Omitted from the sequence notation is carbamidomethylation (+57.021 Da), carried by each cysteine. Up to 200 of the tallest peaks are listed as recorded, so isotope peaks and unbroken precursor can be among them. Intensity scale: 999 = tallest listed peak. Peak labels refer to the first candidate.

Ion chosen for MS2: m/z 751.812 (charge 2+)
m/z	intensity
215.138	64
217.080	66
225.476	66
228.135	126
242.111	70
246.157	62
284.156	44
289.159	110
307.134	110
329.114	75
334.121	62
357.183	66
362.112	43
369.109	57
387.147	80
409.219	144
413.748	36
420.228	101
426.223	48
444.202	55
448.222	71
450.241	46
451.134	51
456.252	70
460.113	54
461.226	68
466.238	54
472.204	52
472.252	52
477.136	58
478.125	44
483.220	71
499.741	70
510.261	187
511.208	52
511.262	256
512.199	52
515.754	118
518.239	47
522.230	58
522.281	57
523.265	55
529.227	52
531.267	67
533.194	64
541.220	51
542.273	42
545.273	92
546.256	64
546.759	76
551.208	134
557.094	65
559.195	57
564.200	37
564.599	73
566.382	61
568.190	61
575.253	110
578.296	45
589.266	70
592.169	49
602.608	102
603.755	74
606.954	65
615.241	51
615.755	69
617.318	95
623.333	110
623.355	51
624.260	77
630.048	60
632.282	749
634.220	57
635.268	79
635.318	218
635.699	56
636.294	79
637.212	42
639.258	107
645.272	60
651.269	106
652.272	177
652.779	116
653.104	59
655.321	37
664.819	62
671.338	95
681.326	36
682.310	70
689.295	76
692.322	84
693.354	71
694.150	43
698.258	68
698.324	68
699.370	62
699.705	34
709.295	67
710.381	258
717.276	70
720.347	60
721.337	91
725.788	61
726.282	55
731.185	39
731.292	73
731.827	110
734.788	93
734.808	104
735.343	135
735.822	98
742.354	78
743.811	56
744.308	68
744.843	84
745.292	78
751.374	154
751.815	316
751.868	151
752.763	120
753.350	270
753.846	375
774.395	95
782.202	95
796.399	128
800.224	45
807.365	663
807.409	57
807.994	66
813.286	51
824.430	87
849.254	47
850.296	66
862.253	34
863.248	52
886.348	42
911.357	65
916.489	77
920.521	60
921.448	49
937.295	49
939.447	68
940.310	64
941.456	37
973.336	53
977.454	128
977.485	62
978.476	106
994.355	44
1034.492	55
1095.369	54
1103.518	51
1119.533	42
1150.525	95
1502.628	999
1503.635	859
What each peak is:
409.219  y3
510.261  y4
623.355  y5
710.381  y6
824.430  y7
939.447  y8
651.269  y11++
362.112  b3
477.136  b4
693.354  y6-NH3
807.409  y7-NH3
921.448  y8-H2O
461.226  y8-H2O++
460.113  b4-NH3
862.253  b8-H2O
863.248  b8-NH3
334.121  a3
Call: SNCDSDNSITFSR (0.90)
Share of listed intensity explained: 9%
Bonds covered: 9 of 12
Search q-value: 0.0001
Protein's organism: Saccharomyces cerevisiae

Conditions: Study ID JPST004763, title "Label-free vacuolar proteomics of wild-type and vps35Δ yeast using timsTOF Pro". Organism(s): Saccharomyces cerevisiae. Conditions of this sample: strain: BY4741; material: isolated vacuoles; genotype: vps35 deletion; time: stationary phase. Cleavage enzyme: trypsin. The data come from timsTOF Pro.